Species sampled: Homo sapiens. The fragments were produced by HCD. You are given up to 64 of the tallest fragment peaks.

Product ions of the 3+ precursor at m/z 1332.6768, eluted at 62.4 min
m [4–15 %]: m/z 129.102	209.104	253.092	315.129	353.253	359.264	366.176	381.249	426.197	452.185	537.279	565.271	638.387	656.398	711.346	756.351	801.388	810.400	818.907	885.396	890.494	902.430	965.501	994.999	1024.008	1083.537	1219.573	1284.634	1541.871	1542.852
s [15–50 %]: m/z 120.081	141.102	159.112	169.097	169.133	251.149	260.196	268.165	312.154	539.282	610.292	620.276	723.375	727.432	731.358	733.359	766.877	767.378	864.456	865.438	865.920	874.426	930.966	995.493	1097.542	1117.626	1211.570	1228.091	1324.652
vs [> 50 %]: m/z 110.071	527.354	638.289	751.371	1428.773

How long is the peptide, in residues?
Its length is 37 residues.

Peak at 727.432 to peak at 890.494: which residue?
The two peaks differ by 163.062; this matches tyrosine (Y), residue mass 163.063.

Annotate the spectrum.
- 110.071: imm(H)
- 120.081: imm(F)
- 129.102: y1-H2O
- 159.112: a2
- 169.097: b2-H2O
- 209.104: HA internal
- 251.149: HI internal
- 253.092: DH internal
- 260.196: y2
- 268.165: PAV internal
- 312.154: PVD internal
- 315.129: AGAD internal
- 359.264: y3
- 366.176: DHI internal
- 381.249: PAVL internal
- 426.197: PVDN internal
- 527.354: y5
- 539.282: PVDNL internal
- 610.292: a7
- 620.276: b7-H2O
- 638.289: b7
- 638.387: y6-H2O
- 656.398: y6
- 723.375: a8
- 727.432: y7
- 731.358: b14++
- 733.359: b8-H2O
- 751.371: b8
- 766.877: b15++
- 767.378: b15++ isotope
- 801.388: b16-H2O++
- 810.400: b16++
- 864.456: b9
- 865.920: b17-NH3++
- 874.426: b17++
- 890.494: y8
- 930.966: b18++
- 965.501: b10
- 994.999: b19++
- 995.493: b19++ isotope
- 1117.626: y10
- 1211.570: b12
- 1219.573: b23-NH3++
- 1228.091: b23++
- 1284.634: b24++
- 1324.652: b13
- 1428.773: y13
- 1541.871: y14

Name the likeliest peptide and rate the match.
SVAGADHIITMDLHASQIQGFFDIPVDNLYAEPAVLK
How sure: 0.99

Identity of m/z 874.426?
At m/z 874.426: b17++, corresponding to the first 17 residues (SVAGADHIITMDLHASQ), charge 2+.

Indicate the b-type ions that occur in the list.
b7, b8, b9, b10, b12, b13, b14, b15, b16, b17, b18, b19, b23 and b24.

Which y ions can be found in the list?
y2, y3, y5, y6, y7, y8, y10, y13 and y14.

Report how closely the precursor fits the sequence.
Since the calculated m/z is 1332.6786, the error works out to -1.3 ppm.